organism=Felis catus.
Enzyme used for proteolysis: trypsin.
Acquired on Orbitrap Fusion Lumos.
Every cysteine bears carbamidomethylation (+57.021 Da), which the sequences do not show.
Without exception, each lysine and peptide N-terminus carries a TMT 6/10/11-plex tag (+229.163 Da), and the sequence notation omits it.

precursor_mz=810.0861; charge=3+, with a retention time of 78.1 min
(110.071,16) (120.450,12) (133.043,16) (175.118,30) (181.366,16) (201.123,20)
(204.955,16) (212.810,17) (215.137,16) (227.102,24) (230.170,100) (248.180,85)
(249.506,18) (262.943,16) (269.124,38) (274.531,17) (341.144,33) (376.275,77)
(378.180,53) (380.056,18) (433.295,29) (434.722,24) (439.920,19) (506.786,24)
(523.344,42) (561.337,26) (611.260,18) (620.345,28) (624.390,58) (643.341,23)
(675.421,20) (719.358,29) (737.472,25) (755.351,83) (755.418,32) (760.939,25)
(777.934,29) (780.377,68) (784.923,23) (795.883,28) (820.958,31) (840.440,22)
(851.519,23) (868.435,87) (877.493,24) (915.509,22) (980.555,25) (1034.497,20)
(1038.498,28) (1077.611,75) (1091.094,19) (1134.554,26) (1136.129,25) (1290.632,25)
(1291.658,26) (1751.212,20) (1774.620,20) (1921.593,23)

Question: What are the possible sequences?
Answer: SHDADLPGNSGAPENLTFK, probability 0.99

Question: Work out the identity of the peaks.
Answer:
376.275	y(1)
523.344	y(2)
624.390	y(3)
737.472	y(4)
851.519	y(5)
980.555	y(6)
1077.611	y(7)
755.351	b(5)
378.180	b(5)^2
868.435	b(6)
434.722	b(6)^2
840.440	a(6)
269.124	int PGN
341.144	int PEN
110.071	immonium H
230.170	intact tag

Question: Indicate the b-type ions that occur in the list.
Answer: b5 and b6.

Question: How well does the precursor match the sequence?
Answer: Error -2.9 ppm vs. calculated m/z 810.0885.